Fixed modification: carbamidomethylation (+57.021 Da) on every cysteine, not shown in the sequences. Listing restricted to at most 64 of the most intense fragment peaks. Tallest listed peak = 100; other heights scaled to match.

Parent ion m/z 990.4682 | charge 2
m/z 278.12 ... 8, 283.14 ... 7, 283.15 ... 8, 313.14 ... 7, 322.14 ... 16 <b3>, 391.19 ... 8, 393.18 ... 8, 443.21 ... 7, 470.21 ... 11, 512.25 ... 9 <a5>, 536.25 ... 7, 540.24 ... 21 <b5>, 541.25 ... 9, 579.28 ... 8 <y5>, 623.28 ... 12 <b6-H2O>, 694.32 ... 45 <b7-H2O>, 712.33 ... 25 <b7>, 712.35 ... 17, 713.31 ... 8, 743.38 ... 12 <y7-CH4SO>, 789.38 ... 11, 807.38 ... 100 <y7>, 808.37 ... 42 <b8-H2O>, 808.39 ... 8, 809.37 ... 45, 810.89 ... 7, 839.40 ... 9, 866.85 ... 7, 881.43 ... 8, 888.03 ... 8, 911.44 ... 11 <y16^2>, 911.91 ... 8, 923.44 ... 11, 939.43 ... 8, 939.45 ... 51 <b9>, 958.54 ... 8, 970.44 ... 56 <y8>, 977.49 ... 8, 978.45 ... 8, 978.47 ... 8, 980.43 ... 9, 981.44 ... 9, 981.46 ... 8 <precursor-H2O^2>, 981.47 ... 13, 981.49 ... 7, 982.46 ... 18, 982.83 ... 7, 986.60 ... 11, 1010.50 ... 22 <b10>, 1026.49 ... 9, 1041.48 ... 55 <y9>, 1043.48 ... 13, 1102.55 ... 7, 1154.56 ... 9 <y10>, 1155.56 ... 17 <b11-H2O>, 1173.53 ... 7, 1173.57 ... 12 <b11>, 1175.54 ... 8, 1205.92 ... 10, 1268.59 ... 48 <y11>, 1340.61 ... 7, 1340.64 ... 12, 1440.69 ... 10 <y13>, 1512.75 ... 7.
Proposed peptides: {"SAYFATANIAYPMDLM[Oxidation]GK": 0.75, "SAYFATANIAYPM[Oxidation]DLMGK": 0.20}
These differ only in where the modification sits.
Protein's organism: Candidatus Lokiarchaeum

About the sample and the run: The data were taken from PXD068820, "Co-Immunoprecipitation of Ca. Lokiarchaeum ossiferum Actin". Derived from Candidatus Lokiarchaeum ossiferum. Recorded for this sample: material: formaldehyde-crosslinked cell lysate; treatment: anti-Lokiactin antibody pull-down; extract: immunoprecipitation, on-bead digest. The proteins were cleaved with trypsin. Spectrometer: timsTOF HT.